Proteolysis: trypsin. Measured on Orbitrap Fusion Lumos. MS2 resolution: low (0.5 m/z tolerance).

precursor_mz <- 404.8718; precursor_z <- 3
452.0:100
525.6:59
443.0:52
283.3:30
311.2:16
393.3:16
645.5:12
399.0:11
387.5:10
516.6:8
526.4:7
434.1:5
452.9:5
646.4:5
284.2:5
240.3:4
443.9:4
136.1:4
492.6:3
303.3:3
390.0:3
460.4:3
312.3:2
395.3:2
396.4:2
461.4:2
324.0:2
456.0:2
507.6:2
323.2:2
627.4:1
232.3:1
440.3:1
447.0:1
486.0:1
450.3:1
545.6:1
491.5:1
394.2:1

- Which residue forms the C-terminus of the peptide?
  Arginine, written R.

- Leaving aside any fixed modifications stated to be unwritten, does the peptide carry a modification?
  Negative.

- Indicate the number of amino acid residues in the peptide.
  11 residues in total.

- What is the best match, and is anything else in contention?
  YFEKPSGTAGR 0.99

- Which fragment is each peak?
  452.0 = y9(2+) | 525.6 = y10(2+) | 443.0 = y9-18(2+) | 283.3 = a2 | 311.2 = b2 | 645.5 = y7 | 399.0 = p-18(3+) | 387.5 = y8(2+) | 516.6 = y10-18(2+) | 646.4 = y7 isotope | 303.3 = y3

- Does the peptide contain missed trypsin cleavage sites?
  The peptide contains none.